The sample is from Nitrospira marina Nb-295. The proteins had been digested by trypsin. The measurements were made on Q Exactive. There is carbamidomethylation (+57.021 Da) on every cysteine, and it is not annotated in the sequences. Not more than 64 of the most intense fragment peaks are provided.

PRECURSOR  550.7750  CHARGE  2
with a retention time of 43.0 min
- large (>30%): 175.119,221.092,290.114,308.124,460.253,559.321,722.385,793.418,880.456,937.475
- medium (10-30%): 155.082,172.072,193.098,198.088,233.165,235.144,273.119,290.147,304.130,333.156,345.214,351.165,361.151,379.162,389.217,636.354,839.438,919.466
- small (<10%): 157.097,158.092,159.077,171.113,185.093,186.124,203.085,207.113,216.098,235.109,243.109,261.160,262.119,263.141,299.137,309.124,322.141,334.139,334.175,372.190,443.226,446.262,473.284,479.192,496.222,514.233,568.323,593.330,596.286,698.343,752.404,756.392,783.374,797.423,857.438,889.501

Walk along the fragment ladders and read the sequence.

The precursor is at m/z 550.7750, its charge is 2+, and its neutral mass is 1099.535 Da.

y series, reading in from the C-terminus, initial value water plus a proton (19.018):
y1 175.119: +156.101 = R
y2 290.147: +115.028 = D
y3 389.217: +99.070 = V
y4 460.253: +71.036 = A
y5 559.321: +99.068 = V
y6 722.385: +163.064 = Y
y7 793.418: +71.033 = A
y8 880.456: +87.038 = S
y9 937.475: +57.019 = G
Subtract the last y ion from the whole peptide (MH+): 163.07 = Y

b series, read from the N-terminus, starting from a proton (1.007):
b2 221.092: +220.085 = a gap that may be G + Y (this step gives no order)
b3 308.124: +87.032 = S
b4 379.162: +71.038 = A

YGSAYVAVDR is the matched peptide, and its calculated mass is 1099.530 Da.

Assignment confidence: 0.99
Explained peaks:
- y(1)-NH3, 158.09
- internal SA, 159.08
- internal VA, 171.11
- y(1), 175.12
- a(2), 193.10
- internal GSA-H2O, 198.09
- internal AY-CO, 207.11
- internal GSA, 216.10
- b(2), 221.09
- internal AY, 235.11
- internal YV-CO, 235.14
- internal YV, 263.14
- y(2)-NH3, 273.12
- b(3)-H2O, 290.11
- y(2), 290.15
- internal SAY-H2O, 304.13
- b(3), 308.12
- internal SAY, 322.14
- internal AYV, 334.18
- a(4), 351.17
- b(4)-H2O, 361.15
- y(3)-NH3, 372.19
- b(4), 379.16
- y(3), 389.22
- y(4)-NH3, 443.23
- y(4), 460.25
- y(5), 559.32
- y(6), 722.39
- y(7), 793.42
- y(8), 880.46
- y(9)-H2O, 919.47
- y(9), 937.48